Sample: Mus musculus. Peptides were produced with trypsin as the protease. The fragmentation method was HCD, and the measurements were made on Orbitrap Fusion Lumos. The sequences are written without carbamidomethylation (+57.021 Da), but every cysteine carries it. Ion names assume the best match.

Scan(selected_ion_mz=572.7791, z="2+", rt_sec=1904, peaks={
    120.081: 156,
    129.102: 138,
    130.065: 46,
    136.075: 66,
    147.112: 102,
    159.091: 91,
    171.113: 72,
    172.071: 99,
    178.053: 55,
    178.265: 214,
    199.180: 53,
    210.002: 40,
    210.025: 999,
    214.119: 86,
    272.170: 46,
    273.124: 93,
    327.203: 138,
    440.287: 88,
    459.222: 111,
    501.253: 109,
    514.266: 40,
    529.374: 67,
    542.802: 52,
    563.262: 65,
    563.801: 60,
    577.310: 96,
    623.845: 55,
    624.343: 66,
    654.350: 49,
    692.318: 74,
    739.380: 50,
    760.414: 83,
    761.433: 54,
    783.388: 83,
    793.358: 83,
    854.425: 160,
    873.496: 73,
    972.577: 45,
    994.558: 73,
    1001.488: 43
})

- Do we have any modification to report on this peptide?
  Yes, it is modified: acetylation on the N-terminus.

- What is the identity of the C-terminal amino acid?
  Residue: lysine (K).

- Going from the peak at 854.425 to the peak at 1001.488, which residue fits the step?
  They sit 147.063 apart, and that matches phenylalanine (F) (residue mass 147.068).

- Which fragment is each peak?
  147.112 → y1
654.350 → y5
783.388 → y6
854.425 → y7
1001.488 → y8
501.253 → y8++
129.102 → y1-H2O
273.124 → b2-H2O
120.081 → imm. F
136.075 → imm. Y

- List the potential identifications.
  1) [Acetyl]-TFAEDKTYK - high, 99%

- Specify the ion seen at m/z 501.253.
  The signal at m/z 501.253 is annotated y8++: the last 8 residues (FAEDKTYK), charge 2+.

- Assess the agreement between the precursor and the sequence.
  m/z (calc) = 572.7797; error = -1.0 ppm.